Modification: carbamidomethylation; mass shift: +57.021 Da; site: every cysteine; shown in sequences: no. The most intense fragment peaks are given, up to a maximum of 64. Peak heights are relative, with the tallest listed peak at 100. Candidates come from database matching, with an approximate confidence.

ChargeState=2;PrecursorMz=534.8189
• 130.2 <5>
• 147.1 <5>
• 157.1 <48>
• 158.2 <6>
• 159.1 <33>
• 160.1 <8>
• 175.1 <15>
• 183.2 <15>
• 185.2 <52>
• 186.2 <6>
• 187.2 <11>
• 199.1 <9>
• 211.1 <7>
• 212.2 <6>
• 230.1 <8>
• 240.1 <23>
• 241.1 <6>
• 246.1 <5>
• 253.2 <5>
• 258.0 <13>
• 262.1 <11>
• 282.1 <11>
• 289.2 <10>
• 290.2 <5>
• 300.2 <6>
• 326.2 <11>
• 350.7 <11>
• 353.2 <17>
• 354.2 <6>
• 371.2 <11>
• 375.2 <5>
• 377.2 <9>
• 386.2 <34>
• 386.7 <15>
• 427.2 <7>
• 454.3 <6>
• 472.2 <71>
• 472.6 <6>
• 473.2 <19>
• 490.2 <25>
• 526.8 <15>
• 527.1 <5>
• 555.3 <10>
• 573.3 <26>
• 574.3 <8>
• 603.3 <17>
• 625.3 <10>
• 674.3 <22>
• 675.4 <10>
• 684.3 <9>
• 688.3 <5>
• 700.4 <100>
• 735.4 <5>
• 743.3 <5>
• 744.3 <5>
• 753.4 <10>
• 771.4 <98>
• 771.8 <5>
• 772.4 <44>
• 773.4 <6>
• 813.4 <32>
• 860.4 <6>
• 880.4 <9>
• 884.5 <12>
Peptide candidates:
1. ALLPTTPLDK	0.99
Modified residues: none
Monoisotopic mass: 1067.6227 Da
Mass error: +0.5 ppm
Matched intensity: 40%
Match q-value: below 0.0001
Source protein: Peptidase M23B (Tery_1170, Q116P3)
Protein's organism: Trichodesmium erythraeum
Measured neutral mass: 1067.623 Da
Fragment annotation: 147.1 (y1), 157.1 (a2), 185.2 (b2), 262.1 (y2), 375.2 (y3), 377.2 (b4-H2O), 386.2 (y7²⁺), 454.3 (y4-H2O), 472.2 (y4), 573.3 (y5), 574.3 (y5 M+1), 674.3 (y6), 675.4 (y6 M+1), 753.4 (y7-H2O), 771.4 (y7), 884.5 (y8)

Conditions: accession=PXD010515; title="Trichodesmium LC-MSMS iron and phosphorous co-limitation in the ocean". The origin of the sample is Trichodesmium erythraeum IMS101. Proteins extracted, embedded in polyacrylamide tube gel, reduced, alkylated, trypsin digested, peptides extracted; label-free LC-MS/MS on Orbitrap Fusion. Conditions of this sample: strain: IMS101. The sample was digested using trypsin. Spectra from Orbitrap Fusion. Fragment masses are of low resolution, good to about 0.5 m/z.